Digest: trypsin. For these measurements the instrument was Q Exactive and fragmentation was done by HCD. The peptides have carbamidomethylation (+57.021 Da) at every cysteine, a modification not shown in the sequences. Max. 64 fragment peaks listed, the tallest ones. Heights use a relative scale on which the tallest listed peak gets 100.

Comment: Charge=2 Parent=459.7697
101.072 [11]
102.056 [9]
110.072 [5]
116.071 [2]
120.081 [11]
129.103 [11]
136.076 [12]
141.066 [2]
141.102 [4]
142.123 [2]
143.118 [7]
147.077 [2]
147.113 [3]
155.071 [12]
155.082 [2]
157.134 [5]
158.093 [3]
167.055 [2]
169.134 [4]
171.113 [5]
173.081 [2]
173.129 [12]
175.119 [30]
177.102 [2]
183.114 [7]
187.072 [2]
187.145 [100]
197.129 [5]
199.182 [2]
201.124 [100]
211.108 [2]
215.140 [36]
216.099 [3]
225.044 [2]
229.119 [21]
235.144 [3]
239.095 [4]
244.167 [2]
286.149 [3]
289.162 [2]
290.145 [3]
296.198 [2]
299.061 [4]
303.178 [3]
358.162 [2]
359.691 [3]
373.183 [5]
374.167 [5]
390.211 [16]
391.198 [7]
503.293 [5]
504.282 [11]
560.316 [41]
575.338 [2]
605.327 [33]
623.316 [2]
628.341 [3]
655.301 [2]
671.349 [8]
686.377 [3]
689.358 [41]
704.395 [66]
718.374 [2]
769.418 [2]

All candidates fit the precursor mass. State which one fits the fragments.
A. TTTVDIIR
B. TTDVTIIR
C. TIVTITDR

(C)
Matched b and y ion counts: 1 for A, 1 for B and 7 for C.

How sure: 99%
Explained peaks: 158.09: y1-NH3, 173.13: internal VT-CO, 175.12: y1, 183.11: internal VT-H2O, 187.15: a2, 197.13: b2-H2O, 201.12: internal VT, 215.14: b2, 290.15: y2, 296.20: b3-H2O, 373.18: y3-H2O, 374.17: y3-NH3, 391.20: y3, 504.28: y4, 605.33: y5, 704.40: y6